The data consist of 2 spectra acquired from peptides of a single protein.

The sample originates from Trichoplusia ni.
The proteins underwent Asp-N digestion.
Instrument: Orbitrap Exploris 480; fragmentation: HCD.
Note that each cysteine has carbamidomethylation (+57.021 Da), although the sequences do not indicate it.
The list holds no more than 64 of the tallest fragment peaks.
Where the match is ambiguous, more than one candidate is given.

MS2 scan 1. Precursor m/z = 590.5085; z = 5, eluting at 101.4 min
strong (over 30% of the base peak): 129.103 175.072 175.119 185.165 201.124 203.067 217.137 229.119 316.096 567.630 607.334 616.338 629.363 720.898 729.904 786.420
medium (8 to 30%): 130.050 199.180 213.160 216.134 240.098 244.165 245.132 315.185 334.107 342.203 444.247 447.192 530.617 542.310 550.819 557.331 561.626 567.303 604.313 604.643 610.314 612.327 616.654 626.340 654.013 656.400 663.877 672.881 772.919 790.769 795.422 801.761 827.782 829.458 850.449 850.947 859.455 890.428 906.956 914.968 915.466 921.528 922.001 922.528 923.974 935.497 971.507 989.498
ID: DSMLVSKEVIEQMNIMQKELDRRR
Estimated probability: 99%
Assignments:
175.072 → a2
175.119 → y1
185.165 → internal LV-CO
201.124 → internal EV-CO
203.067 → b2
213.160 → internal LV
216.134 → internal SK
217.137 → internal ML-CO
229.119 → internal EV
244.165 → y3 2+
245.132 → internal ML
316.096 → b3-H2O
334.107 → b3
342.203 → internal EVI
444.247 → internal VSKE
447.192 → b4
530.617 → y12 3+
542.310 → y8-NH3 2+
550.819 → y8 2+
607.334 → y9-H2O 2+
616.338 → y9 2+
654.013 → y15 3+
663.877 → y10-H2O 2+
672.881 → y10 2+
720.898 → y11-H2O 2+
729.904 → y11 2+
786.420 → y12-H2O 2+
795.422 → y12 2+
801.761 → y19 3+
850.449 → y13-H2O 2+
850.947 → y13-H2O 2+ isotope
859.455 → y13 2+
890.428 → b8
914.968 → y14-H2O 2+
915.466 → y14-NH3 2+
923.974 → y14 2+
971.507 → y15-H2O 2+
989.498 → b9

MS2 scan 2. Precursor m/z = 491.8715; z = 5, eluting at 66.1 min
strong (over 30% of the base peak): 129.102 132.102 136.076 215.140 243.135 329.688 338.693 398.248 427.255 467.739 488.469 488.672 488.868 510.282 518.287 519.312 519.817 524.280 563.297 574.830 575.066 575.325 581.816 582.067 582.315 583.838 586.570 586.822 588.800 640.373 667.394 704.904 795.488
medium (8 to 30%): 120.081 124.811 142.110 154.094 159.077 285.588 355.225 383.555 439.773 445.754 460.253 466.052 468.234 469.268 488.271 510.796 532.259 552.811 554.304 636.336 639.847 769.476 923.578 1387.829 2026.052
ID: DRYKLEELEIENKKLREHL
Estimated probability: 99%
Assignments:
132.102 → y1
136.076 → imm Y
215.140 → internal LE-CO
243.135 → internal LE
329.688 → b5-H2O 2+
338.693 → b5 2+
398.248 → y6 2+
427.255 → y10 3+
467.739 → b7 2+
488.271 → precursor-H2O 5+
488.469 → precursor-NH3 5+
488.672 → precursor-NH3 5+ isotope
510.796 → y8-NH3 2+
519.312 → y8 2+
519.817 → y8 2+ isotope
524.280 → b8 2+
554.304 → y4
563.297 → b4
574.830 → y9-H2O 2+
575.325 → y9-NH3 2+
583.838 → y9 2+
588.800 → b9 2+
636.336 → b10-H2O 2+
640.373 → y10 2+
667.394 → y5
704.904 → y11 2+
795.488 → y6
923.578 → y7

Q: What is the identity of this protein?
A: Unconventional myosin-Va isoform X1 (LOC113499869, A0A7E5W6V9).